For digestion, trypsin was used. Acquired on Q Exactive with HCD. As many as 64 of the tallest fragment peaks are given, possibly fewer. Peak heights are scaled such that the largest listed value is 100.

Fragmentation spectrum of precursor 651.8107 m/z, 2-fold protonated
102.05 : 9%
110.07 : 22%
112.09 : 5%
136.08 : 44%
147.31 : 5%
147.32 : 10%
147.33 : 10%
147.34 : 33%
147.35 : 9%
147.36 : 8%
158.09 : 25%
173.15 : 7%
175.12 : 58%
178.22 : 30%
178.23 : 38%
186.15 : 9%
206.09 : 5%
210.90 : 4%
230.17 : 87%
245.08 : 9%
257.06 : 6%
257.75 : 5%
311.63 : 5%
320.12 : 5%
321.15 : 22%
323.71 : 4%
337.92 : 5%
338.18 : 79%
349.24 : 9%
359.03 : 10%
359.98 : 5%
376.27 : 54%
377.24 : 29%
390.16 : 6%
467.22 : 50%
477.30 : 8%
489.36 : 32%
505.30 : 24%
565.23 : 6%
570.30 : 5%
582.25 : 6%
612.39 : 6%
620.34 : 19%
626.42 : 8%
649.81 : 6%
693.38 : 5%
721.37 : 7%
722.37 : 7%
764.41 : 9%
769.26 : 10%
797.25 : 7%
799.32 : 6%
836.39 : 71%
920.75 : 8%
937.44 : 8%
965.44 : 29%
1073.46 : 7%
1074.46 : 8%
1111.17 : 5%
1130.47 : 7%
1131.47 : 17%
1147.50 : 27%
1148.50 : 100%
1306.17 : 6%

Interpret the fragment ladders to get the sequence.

The precursor is at m/z 651.8107, its charge is 2+, and its neutral mass is 1301.607 Da.

y series, reading in from the C-terminus, initial value water plus a proton (19.018):
y1 175.12: +156.10 = R
y2 338.18: +163.06 = Y
y3 467.22: +129.04 = E
y4 582.25: +115.03 = D
Beyond the last y ion, up to the whole peptide (MH+): 720.36 = an unread stretch

b ladder from the N-terminus, baseline proton = 1.007:
b1 377.24: +376.23 = F with the terminal +229.16
b2 505.30: +128.06 = Q
b4 721.37: +216.07 = tentatively D + T, or E + S, order unknown
b5 836.39: +115.02 = D
b6 965.44: +129.05 = E
End of the b ladder to MH+ - H2O: 319.16 = tentatively R + Y, order unknown

Partial sequence: (+229.16)-FQ[gap 216.07]DEYR.

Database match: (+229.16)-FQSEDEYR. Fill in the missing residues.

- SE: calculated 216.075, observed 216.07
Whole peptide: calculated 1301.609 Da, measured 1301.607.

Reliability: 99%
Annotation: 102.05: imm(E), 112.09: imm(R-NH3), 136.08: imm(Y), 158.09: y1-NH3, 175.12: y1, 230.17: tag ion, 321.15: y2-NH3, 338.18: y2, 349.24: a1, 377.24: b1, 467.22: y3, 477.30: a2, 505.30: b2, 565.23: y4-NH3, 582.25: y4, 693.38: a4, 721.37: b4, 836.39: b5, 937.44: a6, 965.44: b6